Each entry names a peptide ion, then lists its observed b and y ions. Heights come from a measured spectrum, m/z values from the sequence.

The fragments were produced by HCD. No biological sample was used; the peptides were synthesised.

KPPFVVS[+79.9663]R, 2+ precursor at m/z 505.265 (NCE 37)
  881.428 11 y7
  226.155 100 b2
  175.119 84 y1

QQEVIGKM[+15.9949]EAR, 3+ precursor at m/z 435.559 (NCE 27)
  820.435 4 y7
  707.350 18 y6
  650.329 3 y5
  588.806 4 y10^2
  524.776 37 y9^2
  522.234 27 y4
  485.235 2 b4
  460.255 27 y8^2
  410.721 96 y7^2
  386.167 1 b3
  375.199 13 y3
  354.179 100 y6^2
  325.668 10 y5^2
  261.621 3 y4^2
  257.124 3 b2
  246.156 20 y2
  175.119 4 y1

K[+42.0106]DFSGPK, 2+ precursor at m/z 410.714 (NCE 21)
  674.314 2 b6
  650.314 100 y6
  577.262 6 b5
  535.287 79 y5
  520.240 5 b4
  433.208 10 b3
  388.219 20 y4
  301.187 17 y3
  286.140 39 b2
  244.166 11 y2
  147.113 7 y1

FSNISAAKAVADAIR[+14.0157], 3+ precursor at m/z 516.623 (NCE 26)
  1086.627 2 y11
  999.595 1 y10
  928.557 2 y9
  890.473 4 b9
  857.520 4 y8
  729.425 17 y7
  700.896 72 y14^2
  691.341 2 b7
  658.388 21 y6
  657.380 80 y13^2
  600.359 29 y12^2
  559.320 28 y5
  543.817 100 y11^2
  500.301 13 y10^2
  488.283 11 y4
  464.782 6 y9^2
  462.235 5 b4
  445.740 2 b9^2
  429.264 6 y8^2
  373.256 9 y3
  349.151 15 b3
  302.219 2 y2
  235.108 17 b2
  189.135 3 y1

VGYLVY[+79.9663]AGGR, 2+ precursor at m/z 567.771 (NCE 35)
  1035.466 22 y9
  978.444 9 y8
  815.381 55 y7
  702.297 100 y6
  603.229 71 y5
  433.245 5 b4
  408.194 7 y7^2
  360.199 17 y4
  351.652 9 y6^2
  320.160 29 b3
  289.162 11 y3
  232.140 4 y2
  175.119 8 y1
  157.097 6 b2

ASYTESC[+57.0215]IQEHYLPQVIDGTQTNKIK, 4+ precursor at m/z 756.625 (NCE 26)
  1441.801 14 y13
  1216.690 14 y11
  1117.621 36 y10
  1056.558 14 y18^2
  1004.537 64 y9
  992.529 14 y17^2
  955.808 29 y24^3
  928.007 14 y16^2
  901.453 100 y23^3
  889.510 36 y8
  867.771 64 y22^3
  859.478 14 y15^2
  824.757 50 y21^3
  795.746 14 y20^3
  721.404 79 y13^2
  608.848 7 y11^2
  559.314 21 y10^2
  502.772 14 y9^2
  445.259 29 y8^2
  423.187 14 b4
  260.197 7 y2
  159.076 29 b2
  147.113 29 y1

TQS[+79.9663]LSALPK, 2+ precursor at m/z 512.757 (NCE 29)
  795.401 43 y7
  628.403 27 y6
  515.319 30 y5
  462.234 11 y8^2
  428.287 7 y4
  397.112 4 b3
  357.250 15 y3
  244.166 100 y2
  230.114 38 b2
  147.113 10 y1

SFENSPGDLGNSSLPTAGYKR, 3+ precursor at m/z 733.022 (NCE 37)
  1632.834 1 y16
  1535.781 2 y15
  1363.733 5 y13
  1250.649 17 y12
  1193.627 6 y11
  1079.584 13 y10
  992.552 13 y9
  905.520 11 y8
  860.437 3 y17^2
  816.921 16 y16^2
  792.436 100 y7
  768.394 2 y15^2
  695.383 13 y6
  682.370 3 y13^2
  625.828 2 y12^2
  594.336 14 y5
  565.225 4 b5
  523.299 12 y4
  478.193 2 b4
  466.277 3 y3
  396.722 14 y7^2
  364.150 7 b3
  303.214 4 y2
  235.108 29 b2
  175.119 17 y1

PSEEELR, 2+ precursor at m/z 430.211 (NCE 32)
  762.363 100 y6
  675.331 26 y5
  546.288 14 y4
  443.177 1 b4
  417.246 7 y3
  314.135 1 b3
  288.203 20 y2
  185.092 8 b2
  175.119 19 y1

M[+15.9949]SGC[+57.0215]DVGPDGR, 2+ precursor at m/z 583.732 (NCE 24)
  1019.421 11 y10
  935.323 4 b9
  932.389 33 y9
  875.368 14 y8
  723.244 6 b7
  715.337 21 y7
  666.222 20 b6
  600.310 22 y6
  567.154 14 b5
  501.242 100 y5
  466.698 2 y9^2
  452.127 7 b4
  444.220 19 y4
  438.187 1 y8^2
  347.167 1 y3
  292.096 5 b3
  235.075 26 b2
  232.140 18 y2
  175.119 2 y1

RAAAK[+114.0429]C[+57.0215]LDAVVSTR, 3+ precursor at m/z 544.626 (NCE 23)
  1020.514 10 y9
  885.472 5 b7
  860.484 26 y8
  772.388 7 b6
  747.400 99 y7
  738.385 5 y13^2
  702.867 5 y12^2
  635.340 18 b11^2
  632.373 67 y6
  612.358 17 b5
  585.806 65 b10^2
  561.336 61 y5
  536.272 87 b9^2
  510.761 4 y9^2
  500.753 75 b8^2
  462.267 100 y4
  443.240 57 b7^2
  430.745 3 y8^2
  386.698 34 b6^2
  370.220 20 b4
  363.199 37 y3
  306.682 12 b5^2
  299.183 6 b3
  175.119 7 y1